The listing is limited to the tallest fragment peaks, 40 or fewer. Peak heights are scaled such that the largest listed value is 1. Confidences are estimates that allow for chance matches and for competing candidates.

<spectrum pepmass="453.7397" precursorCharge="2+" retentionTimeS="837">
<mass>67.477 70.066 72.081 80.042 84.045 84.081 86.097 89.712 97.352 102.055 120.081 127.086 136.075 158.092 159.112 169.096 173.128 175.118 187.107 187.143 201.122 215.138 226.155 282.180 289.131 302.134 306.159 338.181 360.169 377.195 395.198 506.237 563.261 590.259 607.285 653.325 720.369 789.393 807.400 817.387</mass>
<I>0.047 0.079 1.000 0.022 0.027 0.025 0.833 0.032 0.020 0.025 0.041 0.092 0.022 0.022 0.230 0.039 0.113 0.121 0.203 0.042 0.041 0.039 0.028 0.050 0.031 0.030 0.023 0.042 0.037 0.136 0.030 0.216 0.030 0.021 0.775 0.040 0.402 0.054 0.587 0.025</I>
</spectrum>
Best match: VSITEAMR (very high)
Chemical formula: C37H67N11O13S
Error: +0.9 ppm
Matched intensity: 90%
Cleavages seen: 7 of 7
Taxon: Canis lupus
Measured neutral mass: 905.465 Da
Identified fragments: 72.081: immonium V, 84.045: immonium E-H2O, 86.097: immonium L/I, 102.055: immonium E, 158.092: y1-NH3, 159.112: a2, 169.096: b2-H2O, 173.128: internal SI-CO, 175.118: y1, 187.107: b2, 187.143: internal IT-CO, 201.122: internal SI, 215.138: internal IT, 282.180: b3-H2O, 289.131: y2-NH3, 302.134: internal TEA, 306.159: y2, 360.169: y3-NH3, 377.195: y3, 395.198: y7-H2O 2+, 506.237: y4, 590.259: y5-NH3, 607.285: y5, 720.369: y6, 789.393: y7-H2O, 807.400: y7

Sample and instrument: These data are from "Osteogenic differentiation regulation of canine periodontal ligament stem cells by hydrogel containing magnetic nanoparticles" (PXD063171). Taxon: Canis lupus lupus. Protein cleavage by trypsin. Acquired on Q Exactive.